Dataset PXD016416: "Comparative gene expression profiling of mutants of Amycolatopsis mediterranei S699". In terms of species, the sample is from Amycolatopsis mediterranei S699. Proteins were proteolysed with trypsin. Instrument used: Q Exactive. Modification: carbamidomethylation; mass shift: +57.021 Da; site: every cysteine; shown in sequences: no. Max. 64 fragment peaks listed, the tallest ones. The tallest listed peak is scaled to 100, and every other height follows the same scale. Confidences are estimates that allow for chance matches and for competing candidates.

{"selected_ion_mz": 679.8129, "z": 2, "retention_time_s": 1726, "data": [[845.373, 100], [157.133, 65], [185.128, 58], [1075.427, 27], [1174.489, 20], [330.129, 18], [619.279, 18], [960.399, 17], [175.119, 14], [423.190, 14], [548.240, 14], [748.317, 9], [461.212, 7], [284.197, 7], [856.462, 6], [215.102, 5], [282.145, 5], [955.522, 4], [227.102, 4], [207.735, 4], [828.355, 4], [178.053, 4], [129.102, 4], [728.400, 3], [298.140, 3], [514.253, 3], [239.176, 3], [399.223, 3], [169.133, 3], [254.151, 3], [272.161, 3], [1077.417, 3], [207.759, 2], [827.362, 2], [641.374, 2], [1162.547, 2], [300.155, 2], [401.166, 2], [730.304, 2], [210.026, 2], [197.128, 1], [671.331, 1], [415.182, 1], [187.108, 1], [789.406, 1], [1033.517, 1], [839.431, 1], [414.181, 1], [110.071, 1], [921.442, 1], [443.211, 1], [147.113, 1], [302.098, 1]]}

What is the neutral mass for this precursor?
M = (m/z − 1.00728) × 2 = 1357.611 Da.

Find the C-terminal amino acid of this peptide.
R, that is, arginine.

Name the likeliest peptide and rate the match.
AIVDDPEASGNDR
Probability: 99%

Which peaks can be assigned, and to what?
157.133: a2; 175.119: y1; 185.128: b2; 187.108: internal VD-CO; 215.102: internal VD; 227.102: internal PE; 284.197: b3; 298.140: internal PEA; 330.129: internal VDD; 399.223: b4; 414.181: y8-H2O^2; 423.190: y8^2; 443.211: internal IVDD; 461.212: y4; 514.253: b5; 548.240: y5; 619.279: y6; 730.304: y7-H2O; 748.317: y7; 827.362: y8-H2O; 845.373: y8; 960.399: y9; 1075.427: y10; 1174.489: y11

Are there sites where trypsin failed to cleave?
Missed sites: 0.

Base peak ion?
mz=845.373; ion=y8; description=the last 8 residues (PEASGNDR), charge 1+

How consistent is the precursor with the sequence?
+0.2 ppm, based on a calculated m/z of 679.8128.